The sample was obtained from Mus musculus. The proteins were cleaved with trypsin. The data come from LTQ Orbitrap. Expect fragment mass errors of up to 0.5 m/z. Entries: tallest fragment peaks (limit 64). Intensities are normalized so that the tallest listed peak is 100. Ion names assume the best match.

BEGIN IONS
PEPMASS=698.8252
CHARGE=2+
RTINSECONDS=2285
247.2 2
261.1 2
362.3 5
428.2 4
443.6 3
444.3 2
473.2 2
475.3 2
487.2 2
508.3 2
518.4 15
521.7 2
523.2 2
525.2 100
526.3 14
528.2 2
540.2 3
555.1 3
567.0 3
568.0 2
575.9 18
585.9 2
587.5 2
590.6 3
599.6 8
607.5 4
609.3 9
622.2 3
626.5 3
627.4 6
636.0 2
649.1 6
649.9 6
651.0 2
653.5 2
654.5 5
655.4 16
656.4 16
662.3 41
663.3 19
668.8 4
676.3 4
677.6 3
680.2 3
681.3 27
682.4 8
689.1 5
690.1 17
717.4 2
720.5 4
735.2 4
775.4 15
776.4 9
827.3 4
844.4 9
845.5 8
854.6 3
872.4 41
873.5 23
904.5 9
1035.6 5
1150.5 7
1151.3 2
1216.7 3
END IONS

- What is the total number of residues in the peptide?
  Number of residues: 11.

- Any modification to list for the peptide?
  Yes. To report: carbamidomethylation on C10 and a heavy SILAC label on R11.

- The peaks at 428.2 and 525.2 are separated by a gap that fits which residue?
  Between the peaks lies a gap of 97.0, matching proline (P), for which the residue mass is 97.1.

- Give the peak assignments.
  * 428.2 = y(3) +SC(+57.02)R(+6.02)
* 525.2 = y(4) +P
* 662.3 = y(5) +H
* 775.4 = y(6) +L
* 904.5 = y(7) +E
* 1035.6 = y(8) +M
* 518.4 = y(8)(2+)
* 1150.5 = y(9) +D
* 575.9 = y(9)(2+)
* 247.2 = b(2) +VF
* 362.3 = b(3) +D
* 622.2 = b(5) +ME
* 735.2 = b(6) +L
* 872.4 = b(7) +H
* 717.4 = b(6)-H2O
* 844.4 = a(7)
* 690.1 = precursor-H2O(2+)
* 526.3 = y(4) M+1
* 663.3 = y(5) M+1
* 776.4 = y(6) M+1
* 873.5 = b(7) M+1

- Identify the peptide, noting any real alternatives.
  VFDMELHPSC(+57.02)R(+6.02)
P(correct): 99%
Other contenders: none

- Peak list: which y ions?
  y3, y4, y5, y6, y7, y8 and y9.

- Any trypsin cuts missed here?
  No missed cleavages.

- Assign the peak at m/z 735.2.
  m/z 735.2: b(6), the first 6 residues (VFDMEL), charge 1+.

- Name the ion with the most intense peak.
  What appears at m/z 525.2 is y(4), namely the last 4 residues (PSCR), charge 1+.